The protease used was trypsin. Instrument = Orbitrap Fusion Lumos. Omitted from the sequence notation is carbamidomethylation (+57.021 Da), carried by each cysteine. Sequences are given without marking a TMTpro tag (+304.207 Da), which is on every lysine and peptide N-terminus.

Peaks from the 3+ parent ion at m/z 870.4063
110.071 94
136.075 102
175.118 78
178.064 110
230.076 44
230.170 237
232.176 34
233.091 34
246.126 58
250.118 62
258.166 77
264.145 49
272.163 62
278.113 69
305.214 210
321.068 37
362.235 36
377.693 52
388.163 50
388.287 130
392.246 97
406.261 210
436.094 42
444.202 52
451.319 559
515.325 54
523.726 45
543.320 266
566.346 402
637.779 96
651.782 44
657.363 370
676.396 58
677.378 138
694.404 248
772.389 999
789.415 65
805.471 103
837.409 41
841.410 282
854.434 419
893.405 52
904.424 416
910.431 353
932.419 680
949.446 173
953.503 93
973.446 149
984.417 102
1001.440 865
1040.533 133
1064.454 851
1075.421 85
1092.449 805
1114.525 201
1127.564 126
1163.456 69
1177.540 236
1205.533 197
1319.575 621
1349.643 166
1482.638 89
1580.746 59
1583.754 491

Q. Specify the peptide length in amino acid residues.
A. A total of 16 residues.

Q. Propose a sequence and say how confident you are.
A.
* THNDCCINYSSVCQDK (confidence 99%)

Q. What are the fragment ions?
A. 451.319 is y1 | 566.346 is y2 | 694.404 is y3 | 854.434 is y4 | 953.503 is y5 | 1040.533 is y6 | 1127.564 is y7 | 406.261 is b1 | 543.320 is b2 | 272.163 is b2^2+ | 657.363 is b3 | 772.389 is b4 | 932.419 is b5 | 1092.449 is b6 | 1205.533 is b7 | 1319.575 is b8 | 1482.638 is b9 | 676.396 is y3-H2O | 677.378 is y3-NH3 | 837.409 is y4-NH3 | 377.693 is b4-H2O^2+ | 1075.421 is b6-NH3 | 651.782 is b8-NH3^2+ | 515.325 is a2 | 904.424 is a5 | 1064.454 is a6 | 1177.540 is a7 | 230.076 is internal ND | 250.118 is internal NY-CO | 278.113 is internal NY | 321.068 is internal CC | 388.163 is internal CIN | 436.094 is internal DCC | 110.071 is immonium H | 136.075 is immonium Y | 305.214 is tag ion